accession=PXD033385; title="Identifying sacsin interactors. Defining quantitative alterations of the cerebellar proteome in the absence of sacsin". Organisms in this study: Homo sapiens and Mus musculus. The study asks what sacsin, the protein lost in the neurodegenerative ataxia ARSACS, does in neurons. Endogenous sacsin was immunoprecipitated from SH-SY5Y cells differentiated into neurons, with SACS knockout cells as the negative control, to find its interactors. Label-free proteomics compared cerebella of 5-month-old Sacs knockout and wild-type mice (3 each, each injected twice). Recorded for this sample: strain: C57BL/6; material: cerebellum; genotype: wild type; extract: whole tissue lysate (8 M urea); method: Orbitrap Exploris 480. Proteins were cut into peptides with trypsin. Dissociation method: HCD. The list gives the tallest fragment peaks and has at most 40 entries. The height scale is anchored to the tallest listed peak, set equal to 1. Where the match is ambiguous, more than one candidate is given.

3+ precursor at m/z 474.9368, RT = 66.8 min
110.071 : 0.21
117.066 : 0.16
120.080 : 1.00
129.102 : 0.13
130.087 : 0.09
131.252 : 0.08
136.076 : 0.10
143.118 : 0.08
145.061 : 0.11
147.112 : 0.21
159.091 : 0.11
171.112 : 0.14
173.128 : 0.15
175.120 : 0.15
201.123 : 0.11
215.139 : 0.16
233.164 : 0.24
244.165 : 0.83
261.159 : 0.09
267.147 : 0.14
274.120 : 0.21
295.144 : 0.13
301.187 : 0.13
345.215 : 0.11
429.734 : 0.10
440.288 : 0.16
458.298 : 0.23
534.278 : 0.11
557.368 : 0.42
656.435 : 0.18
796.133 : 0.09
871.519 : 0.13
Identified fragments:
117.07: a2
120.08: Imm-F
129.10: y1-18
130.09: y1-17
145.06: b2
147.11: y1
173.13: int. IS-28
201.12: int. IS
215.14: int. LT
233.16: int. FI-28
244.17: y2
261.16: int. FI
267.15: int. FF-28
274.12: b3-18
295.14: int. FF
345.22: y3
440.29: y4-18
458.30: y4
534.28: b5-18
557.37: y5
656.44: y6
871.52: y8
Best candidate: GSFFISQVVLTPK [99%]
Theoretical neutral mass: 1421.7919 Da
Measured neutral mass: 1421.789 Da
Order not shown by the fragments: G1-S2, F3-I5, S6-Q7